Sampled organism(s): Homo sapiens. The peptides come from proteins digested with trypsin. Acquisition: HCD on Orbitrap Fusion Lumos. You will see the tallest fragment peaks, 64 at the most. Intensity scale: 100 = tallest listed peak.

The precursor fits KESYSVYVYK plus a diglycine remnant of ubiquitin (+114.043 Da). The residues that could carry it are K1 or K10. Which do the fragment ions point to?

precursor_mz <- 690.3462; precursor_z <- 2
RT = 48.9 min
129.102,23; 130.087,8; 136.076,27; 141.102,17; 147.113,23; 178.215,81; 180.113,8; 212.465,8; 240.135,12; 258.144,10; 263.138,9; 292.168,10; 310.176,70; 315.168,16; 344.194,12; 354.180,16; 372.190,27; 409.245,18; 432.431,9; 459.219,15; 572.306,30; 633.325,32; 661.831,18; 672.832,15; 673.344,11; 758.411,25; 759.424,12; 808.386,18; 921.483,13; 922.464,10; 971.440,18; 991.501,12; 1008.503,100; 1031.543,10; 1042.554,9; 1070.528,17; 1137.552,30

Putting the modification on K1 matches y2 at 310.176, y4 at 572.306 and y8 at 1008.503; putting it on K10 does not. site: K1 | peptide: K(gg)ESYSVYVYK.

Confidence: very high
Fragment ions:
mz,ion
129.10,y1-H2O
130.09,y1-NH3
136.08,imm. Y
147.11,y1
263.14,internal VY
292.17,y2-H2O
310.18,y2
344.19,a2
354.18,b2-H2O
372.19,b2
409.25,y3
459.22,b3
572.31,y4
758.41,y6
808.39,b6
921.48,y7
971.44,b7
1008.50,y8
1070.53,b8
1137.55,y9